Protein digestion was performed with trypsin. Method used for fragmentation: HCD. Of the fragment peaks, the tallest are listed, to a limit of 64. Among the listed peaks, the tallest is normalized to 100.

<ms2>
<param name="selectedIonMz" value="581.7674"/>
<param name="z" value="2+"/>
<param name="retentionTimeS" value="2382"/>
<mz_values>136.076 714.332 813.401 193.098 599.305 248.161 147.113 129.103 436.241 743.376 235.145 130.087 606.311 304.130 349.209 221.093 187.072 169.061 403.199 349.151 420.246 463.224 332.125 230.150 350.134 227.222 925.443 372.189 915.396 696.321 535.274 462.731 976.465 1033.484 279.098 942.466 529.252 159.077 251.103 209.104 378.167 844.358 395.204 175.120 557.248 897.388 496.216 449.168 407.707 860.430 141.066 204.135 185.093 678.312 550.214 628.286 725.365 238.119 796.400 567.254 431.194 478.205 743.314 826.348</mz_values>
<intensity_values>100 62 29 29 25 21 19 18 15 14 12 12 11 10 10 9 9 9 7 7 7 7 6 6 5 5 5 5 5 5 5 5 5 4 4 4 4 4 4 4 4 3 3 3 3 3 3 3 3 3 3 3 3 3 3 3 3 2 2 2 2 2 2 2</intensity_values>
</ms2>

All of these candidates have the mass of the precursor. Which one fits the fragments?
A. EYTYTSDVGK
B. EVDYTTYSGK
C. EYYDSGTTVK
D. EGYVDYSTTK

Option D, EGYVDYSTTK. Per candidate, the matched b and y ions number 4 for A, 3 for B, 2 for C and 11 for D.

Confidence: 99%
Assignments:
imm. Y 136.076
y6 714.332
y7 813.401
internal GY-CO 193.098
y5 599.305
y2 248.161
y1 147.113
y1-H2O 129.103
y4 436.241
y1-NH3 130.087
y3 349.209
internal GY 221.093
b2 187.072
b2-H2O 169.061
b3-H2O 332.125
y2-H2O 230.150
b3 350.134
y6-H2O 696.321
y8 976.465
y9 1033.484
internal DY 279.098
a2 159.077
internal YS 251.103
internal YVD 378.167
b4-H2O 431.194